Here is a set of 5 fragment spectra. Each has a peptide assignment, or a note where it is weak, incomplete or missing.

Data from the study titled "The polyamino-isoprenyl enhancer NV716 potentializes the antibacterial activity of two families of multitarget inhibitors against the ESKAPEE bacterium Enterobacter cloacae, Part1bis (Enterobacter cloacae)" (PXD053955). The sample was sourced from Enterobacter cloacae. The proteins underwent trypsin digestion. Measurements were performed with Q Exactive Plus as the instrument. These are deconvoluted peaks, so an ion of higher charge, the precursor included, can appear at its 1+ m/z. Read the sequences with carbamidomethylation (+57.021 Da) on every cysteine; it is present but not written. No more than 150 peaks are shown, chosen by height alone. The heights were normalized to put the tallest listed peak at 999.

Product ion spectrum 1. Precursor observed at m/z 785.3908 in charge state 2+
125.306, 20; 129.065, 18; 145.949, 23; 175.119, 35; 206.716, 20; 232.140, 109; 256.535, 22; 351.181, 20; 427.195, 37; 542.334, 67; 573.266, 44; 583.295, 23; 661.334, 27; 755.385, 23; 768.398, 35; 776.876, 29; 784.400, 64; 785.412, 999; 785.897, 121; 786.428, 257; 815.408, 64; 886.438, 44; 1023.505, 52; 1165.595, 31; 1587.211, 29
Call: FTGVAAHAGGKPEDGR [0.99]
Bonds covered: 8 of 15
Precursor neutral mass: 1568.767 Da
Assignments:
ion	m/z
internal AG	129.07
y1	175.12
y2	232.14
internal AAHA	351.18
y5	573.27
y12++	583.30
y14++	661.33
b8	755.39
precursor-NH3++	776.88
y8	815.41
y9	886.44
y10	1023.51

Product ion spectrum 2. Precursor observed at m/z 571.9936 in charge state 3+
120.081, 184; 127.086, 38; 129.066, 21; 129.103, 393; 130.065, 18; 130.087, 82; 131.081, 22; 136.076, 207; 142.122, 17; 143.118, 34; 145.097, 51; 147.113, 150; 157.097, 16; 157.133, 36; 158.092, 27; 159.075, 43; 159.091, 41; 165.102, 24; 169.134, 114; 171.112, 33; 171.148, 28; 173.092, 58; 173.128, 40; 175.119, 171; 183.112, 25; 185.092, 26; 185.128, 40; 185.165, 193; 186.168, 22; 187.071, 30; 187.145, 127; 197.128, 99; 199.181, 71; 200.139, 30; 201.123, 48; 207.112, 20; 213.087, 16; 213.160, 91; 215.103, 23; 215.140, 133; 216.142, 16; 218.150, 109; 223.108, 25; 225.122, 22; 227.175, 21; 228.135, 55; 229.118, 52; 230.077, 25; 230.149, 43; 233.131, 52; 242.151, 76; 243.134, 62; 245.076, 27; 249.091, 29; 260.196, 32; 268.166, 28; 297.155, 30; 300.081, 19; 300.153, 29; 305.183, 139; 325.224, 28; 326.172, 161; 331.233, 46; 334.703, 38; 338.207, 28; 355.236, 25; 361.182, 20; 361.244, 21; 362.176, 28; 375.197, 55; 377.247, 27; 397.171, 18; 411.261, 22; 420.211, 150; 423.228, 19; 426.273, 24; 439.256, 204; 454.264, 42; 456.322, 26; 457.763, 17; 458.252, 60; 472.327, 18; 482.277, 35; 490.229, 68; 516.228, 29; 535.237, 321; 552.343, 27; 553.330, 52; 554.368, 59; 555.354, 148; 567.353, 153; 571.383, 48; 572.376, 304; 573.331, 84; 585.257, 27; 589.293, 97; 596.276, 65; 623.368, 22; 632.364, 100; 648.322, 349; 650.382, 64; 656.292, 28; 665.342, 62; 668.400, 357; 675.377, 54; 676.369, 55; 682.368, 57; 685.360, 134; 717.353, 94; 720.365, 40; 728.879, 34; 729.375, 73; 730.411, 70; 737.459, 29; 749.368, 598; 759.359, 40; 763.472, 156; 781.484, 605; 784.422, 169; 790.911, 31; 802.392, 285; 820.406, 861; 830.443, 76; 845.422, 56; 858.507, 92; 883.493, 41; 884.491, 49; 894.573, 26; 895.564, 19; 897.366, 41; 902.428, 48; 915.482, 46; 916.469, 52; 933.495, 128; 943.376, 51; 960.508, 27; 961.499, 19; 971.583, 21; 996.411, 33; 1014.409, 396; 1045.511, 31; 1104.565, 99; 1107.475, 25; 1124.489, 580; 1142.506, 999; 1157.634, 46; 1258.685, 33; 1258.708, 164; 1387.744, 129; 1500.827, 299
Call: LTKPVELIATLDDSAK [0.99]
Bonds covered: 11 of 15
Precursor neutral mass: 1712.959 Da
Assignments:
ion	m/z
y1-H2O	129.10
y1-NH3	130.09
y1	147.11
a2	187.15
b2-H2O	197.13
y2-H2O	200.14
y2-NH3	201.12
b2	215.14
b2 13C	216.14
y2	218.15
y3	305.18
b3-H2O	325.22
internal PVE	326.17
b6++	334.70
y4	420.21
internal TKPV	426.27
internal PVEL	439.26
internal KPVE	454.26
y5	535.24
internal PVELI	552.34
y6	648.32
b6	668.40
y7	749.37
b7-H2O	763.47
b7	781.48
y8-H2O	802.39
y8	820.41
b8	894.57
y9-H2O	915.48
y9-NH3	916.47
y9	933.50

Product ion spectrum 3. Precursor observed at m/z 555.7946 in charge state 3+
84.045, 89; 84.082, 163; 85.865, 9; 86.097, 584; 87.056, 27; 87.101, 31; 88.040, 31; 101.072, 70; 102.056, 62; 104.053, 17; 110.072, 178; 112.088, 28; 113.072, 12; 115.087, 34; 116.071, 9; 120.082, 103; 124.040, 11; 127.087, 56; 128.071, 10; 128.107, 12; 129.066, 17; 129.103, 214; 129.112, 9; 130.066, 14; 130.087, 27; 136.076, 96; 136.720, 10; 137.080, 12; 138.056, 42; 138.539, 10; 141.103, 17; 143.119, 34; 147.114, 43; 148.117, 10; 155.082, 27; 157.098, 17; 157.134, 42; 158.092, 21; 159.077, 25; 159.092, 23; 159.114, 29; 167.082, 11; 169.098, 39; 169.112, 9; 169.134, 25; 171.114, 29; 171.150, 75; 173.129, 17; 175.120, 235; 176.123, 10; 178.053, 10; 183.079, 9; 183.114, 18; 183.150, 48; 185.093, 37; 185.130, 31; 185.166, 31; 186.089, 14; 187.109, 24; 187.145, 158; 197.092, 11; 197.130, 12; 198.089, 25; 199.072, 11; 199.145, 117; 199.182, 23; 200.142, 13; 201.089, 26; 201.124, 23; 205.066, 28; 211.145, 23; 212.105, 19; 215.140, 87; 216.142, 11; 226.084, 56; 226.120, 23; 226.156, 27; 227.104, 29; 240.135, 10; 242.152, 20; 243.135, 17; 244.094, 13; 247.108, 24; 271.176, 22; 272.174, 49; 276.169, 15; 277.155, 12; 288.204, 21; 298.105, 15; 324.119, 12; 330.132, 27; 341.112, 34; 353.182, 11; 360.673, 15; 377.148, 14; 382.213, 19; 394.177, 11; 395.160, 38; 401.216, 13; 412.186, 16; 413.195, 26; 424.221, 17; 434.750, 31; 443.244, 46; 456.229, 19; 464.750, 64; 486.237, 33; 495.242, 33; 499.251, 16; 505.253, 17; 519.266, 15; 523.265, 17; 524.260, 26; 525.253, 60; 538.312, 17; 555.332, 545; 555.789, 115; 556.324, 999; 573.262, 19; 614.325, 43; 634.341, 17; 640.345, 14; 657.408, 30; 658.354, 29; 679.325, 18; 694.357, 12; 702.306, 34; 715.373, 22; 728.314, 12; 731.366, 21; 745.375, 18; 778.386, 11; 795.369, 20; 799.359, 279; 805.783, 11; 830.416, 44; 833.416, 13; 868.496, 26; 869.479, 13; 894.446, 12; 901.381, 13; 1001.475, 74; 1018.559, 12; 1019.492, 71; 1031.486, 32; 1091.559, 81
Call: unidentified
Precursor neutral mass: 1664.362 Da

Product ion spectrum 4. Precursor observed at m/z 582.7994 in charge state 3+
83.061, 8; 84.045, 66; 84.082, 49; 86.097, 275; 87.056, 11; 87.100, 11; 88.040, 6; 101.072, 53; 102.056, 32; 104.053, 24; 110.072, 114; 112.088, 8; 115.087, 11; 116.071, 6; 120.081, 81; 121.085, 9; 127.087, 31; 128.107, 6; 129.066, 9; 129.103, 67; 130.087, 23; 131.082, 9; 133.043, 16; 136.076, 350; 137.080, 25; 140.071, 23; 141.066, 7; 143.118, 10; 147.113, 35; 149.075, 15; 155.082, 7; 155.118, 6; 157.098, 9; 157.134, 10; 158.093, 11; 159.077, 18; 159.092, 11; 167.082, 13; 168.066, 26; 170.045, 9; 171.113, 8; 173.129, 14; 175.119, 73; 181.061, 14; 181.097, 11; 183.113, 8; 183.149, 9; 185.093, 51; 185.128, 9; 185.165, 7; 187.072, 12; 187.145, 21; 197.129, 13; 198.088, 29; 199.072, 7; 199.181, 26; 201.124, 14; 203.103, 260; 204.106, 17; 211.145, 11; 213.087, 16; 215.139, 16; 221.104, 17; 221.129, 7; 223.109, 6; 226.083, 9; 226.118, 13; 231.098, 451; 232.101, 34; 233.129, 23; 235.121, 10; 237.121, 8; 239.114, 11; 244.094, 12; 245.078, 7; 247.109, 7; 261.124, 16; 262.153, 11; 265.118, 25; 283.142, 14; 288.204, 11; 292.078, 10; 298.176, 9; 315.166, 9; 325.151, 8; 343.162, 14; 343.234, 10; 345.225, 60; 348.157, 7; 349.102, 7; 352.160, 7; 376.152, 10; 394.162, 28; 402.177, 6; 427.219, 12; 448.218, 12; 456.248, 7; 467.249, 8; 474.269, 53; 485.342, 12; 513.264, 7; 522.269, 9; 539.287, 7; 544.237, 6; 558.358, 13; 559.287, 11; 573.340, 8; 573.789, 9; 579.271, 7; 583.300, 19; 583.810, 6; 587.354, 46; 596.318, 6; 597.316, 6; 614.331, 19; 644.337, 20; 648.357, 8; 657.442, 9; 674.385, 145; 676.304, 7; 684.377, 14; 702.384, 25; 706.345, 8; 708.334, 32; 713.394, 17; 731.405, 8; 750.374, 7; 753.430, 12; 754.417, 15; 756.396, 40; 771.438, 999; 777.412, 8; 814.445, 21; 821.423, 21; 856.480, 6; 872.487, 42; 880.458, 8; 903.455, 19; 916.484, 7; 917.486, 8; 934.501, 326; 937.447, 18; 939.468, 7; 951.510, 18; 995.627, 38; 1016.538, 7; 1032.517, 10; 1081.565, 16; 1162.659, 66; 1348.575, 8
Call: not identified
Precursor neutral mass: 1745.376 Da

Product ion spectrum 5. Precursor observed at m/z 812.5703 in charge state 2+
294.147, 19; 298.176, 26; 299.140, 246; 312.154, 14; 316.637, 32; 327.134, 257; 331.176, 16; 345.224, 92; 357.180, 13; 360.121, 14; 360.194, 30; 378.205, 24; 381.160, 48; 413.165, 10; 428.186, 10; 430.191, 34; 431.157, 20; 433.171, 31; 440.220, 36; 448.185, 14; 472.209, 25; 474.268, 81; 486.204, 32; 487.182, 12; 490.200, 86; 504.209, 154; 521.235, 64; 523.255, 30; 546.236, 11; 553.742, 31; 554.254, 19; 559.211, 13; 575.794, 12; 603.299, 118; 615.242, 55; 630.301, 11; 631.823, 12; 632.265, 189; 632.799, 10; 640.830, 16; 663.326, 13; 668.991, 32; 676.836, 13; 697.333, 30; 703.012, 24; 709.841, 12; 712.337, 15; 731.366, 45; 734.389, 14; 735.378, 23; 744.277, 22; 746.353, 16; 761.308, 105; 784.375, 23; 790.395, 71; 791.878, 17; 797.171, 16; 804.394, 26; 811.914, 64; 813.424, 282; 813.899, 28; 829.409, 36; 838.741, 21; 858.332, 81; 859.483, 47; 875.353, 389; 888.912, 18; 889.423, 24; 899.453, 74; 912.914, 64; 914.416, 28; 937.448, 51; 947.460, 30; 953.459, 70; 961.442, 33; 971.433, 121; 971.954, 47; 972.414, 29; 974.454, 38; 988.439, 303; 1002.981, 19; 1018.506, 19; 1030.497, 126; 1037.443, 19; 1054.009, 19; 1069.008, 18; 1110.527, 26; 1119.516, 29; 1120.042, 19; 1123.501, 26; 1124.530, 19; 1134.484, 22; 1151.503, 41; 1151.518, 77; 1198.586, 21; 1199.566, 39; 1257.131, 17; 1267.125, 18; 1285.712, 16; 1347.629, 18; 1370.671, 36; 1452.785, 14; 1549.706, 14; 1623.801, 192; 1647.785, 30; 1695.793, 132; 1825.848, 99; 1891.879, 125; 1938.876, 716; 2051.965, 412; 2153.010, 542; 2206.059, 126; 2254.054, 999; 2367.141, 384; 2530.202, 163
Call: unassigned
Precursor neutral mass: 1623.126 Da